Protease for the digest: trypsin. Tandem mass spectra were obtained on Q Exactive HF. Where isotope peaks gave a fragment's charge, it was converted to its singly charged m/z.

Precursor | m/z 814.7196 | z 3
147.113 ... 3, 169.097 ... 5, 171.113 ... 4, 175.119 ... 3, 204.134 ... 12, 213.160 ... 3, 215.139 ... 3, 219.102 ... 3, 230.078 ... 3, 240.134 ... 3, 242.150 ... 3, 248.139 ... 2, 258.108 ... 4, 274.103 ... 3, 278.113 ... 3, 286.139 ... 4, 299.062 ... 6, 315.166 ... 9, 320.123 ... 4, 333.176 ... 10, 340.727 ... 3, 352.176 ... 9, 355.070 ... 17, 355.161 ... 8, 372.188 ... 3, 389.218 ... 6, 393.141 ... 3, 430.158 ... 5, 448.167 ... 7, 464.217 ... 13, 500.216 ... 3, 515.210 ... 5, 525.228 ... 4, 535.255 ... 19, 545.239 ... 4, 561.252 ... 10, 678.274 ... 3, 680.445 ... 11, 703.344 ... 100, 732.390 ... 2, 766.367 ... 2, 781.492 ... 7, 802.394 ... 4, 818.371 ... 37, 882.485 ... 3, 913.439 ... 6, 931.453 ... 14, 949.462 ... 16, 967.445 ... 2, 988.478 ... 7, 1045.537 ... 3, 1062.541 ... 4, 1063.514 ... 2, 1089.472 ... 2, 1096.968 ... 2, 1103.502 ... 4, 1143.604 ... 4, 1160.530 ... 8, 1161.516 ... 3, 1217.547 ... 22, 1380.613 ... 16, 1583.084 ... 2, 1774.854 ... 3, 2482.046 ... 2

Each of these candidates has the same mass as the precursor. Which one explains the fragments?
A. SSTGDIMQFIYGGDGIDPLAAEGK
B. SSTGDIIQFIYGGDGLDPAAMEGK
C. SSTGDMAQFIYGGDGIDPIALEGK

B, namely SSTGDIIQFIYGGDGLDPAAMEGK. Series b and y, matched ions: 5 for A, 19 for B and 4 for C.

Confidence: 99%
Peak identities: y1+ 147.11, y2+ 204.13, y3+ 333.18, y4+ 464.22, y5+ 535.26, y7+ 703.34, y7++ 352.18, y8+ 818.37, y9+ 931.45, y10+ 988.48, y11+ 1103.50, y12+ 1160.53, y13+ 1217.55, y14+ 1380.61, b5+ 448.17, b6+ 561.25, b8+ 802.39, b9+ 949.46, b10+ 1062.54, y3-H2O+ 315.17, y9-H2O+ 913.44, b3-H2O+ 258.11, b5-H2O+ 430.16, internal PA 169.10, internal GL 171.11, internal GGD 230.08, internal PAA 240.13, internal IQ 242.15, internal TGD 274.10, internal YGG 278.11, internal GDI 286.14, internal DPAA 355.16, internal IQF 389.22, internal YGGD 393.14, internal PAAME 500.22